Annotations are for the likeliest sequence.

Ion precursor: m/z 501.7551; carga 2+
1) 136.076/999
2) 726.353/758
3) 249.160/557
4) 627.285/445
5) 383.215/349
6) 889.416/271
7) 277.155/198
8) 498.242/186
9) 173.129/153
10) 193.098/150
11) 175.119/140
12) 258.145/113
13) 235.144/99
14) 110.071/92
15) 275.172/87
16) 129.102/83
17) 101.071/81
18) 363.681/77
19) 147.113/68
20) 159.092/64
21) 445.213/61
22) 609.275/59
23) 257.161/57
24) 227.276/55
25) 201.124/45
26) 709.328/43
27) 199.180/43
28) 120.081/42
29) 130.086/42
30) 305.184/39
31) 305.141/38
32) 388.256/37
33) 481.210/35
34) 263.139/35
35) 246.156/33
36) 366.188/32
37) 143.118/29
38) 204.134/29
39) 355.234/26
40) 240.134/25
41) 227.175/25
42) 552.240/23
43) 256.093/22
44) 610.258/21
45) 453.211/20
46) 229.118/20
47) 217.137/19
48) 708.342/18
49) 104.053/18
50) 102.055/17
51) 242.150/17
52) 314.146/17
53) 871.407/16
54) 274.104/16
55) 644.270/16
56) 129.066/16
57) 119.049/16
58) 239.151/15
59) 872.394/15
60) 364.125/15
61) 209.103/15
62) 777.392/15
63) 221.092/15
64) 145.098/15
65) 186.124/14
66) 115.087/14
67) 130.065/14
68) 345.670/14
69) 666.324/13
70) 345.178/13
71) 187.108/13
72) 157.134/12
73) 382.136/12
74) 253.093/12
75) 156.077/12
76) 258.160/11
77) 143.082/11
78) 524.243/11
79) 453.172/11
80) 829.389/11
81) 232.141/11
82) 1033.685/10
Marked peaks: 175.119 y1 +R | 246.156 y2 +A | 383.215 y3 +H | 498.242 y4 +D | 627.285 y5 +E | 314.146 y5(2+) | 726.353 y6 +V | 363.681 y6(2+) | 889.416 y7 +Y | 445.213 y7(2+) | 277.155 b2 +LY | 366.188 y3-NH3 | 609.275 y5-H2O | 610.258 y5-NH3 | 305.141 y5-H2O(2+) | 708.342 y6-H2O | 709.328 y6-NH3 | 871.407 y7-H2O | 872.394 y7-NH3 | 249.160 a2 | 201.124 VE-CO internal | 209.103 HA internal | 229.118 VE internal | 235.144 YV-CO internal | 253.093 DH internal | 263.139 YV internal | 364.125 EDH-H2O internal | 382.136 EDH internal | 453.172 EDHA internal | 102.055 imm(E) | 110.071 imm(H) | 136.076 imm(Y)
Candidate: LYVEDHAR 0.99
PTMs: none | Chemical formula: C44H67N13O14 | Monoisotopic mass: 1001.4930 Da | Bonds covered: 7 of 7 | Peptide ends: one end was not made by the enzyme

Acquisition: The digestion used trypsin. Fragmented by HCD.